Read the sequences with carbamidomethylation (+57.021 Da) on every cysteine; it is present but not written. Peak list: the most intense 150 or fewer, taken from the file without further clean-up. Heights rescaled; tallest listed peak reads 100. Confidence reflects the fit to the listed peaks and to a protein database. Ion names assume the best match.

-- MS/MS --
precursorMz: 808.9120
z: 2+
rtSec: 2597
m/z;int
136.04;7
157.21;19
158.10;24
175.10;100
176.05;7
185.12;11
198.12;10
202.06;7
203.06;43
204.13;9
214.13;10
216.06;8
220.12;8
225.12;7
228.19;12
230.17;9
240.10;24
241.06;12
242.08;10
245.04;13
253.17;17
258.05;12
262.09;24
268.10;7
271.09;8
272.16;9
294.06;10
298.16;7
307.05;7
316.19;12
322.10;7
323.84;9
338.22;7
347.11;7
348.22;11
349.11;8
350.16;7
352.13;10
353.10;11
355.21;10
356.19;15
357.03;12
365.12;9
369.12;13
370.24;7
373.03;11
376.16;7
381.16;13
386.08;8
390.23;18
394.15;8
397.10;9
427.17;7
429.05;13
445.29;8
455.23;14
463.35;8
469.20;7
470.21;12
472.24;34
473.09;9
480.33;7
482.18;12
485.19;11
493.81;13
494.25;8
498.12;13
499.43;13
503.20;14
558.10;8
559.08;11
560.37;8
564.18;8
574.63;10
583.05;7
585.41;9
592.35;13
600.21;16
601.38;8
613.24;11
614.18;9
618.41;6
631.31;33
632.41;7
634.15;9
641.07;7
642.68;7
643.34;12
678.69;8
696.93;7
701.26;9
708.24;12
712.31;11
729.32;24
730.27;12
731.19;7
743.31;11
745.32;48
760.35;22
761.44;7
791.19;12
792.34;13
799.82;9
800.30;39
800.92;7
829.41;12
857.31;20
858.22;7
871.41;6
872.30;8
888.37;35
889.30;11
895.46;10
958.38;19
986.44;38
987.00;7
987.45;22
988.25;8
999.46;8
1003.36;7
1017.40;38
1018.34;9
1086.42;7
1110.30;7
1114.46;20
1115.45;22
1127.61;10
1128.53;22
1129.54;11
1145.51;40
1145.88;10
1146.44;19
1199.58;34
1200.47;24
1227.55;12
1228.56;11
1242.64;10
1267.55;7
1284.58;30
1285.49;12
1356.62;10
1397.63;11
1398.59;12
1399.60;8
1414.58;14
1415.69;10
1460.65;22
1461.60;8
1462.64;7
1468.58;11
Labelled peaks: [(175.10, "y_1"), (203.06, "b_2"), (1145.51, "y_9"), (800.30, "precursor-H2O^2"), (1017.40, "y_8"), (986.44, "b_8"), (888.37, "y_7"), (472.24, "b_4"), (631.31, "y_5"), (1284.58, "y_10-NH3"), (729.32, "b_6"), (158.10, "y_1-NH3"), (262.09, "y_2"), (1128.53, "y_9-NH3"), (760.35, "y_6"), (1114.46, "b_9"), (857.31, "b_7"), (390.23, "y_3"), (600.21, "b_5"), (455.23, "b_4-NH3"), (503.20, "y_4"), (245.04, "y_2-NH3"), (316.19, "b_3"), (730.27, "b_6 iso1"), (1285.49, "y_10-NH3 iso1"), (1227.55, "b_10"), (1129.54, "y_9-NH3 iso1"), (712.31, "b_6-NH3"), (743.31, "y_6-NH3 or y_12^2"), (889.30, "y_7 iso1"), (185.12, "b_2-H2O"), (1228.56, "b_10 iso1"), (1397.63, "y_11-NH3"), (1018.34, "y_8 iso1"), (473.09, "b_4 iso1"), (999.46, "y_8-H2O"), (601.38, "b_5 iso1"), (632.41, "y_5 iso1"), (761.44, "y_6 iso1"), (1086.42, "a_9"), (858.22, "b_7 iso1"), (298.16, "b_3-H2O"), (871.41, "y_7-NH3")]
Best match: MALRQEQEQLQSR
Certainty: 99%
Elemental formula: C65H113N23O23S; Calculated monoisotopic mass: 1615.8100 Da; Mass error: -0.4 ppm; Share of listed intensity explained: 43%; Bonds covered: 11 of 12; Protein's organism: Escherichia coli; Order taken from the database: M1-A2

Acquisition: The sample was sourced from Escherichia coli. Sample conditions: material: cells. The peptides result from digestion with trypsin. MS/MS acquired on Orbitrap Fusion Lumos. Fragment m/z values are accurate only to about 0.5.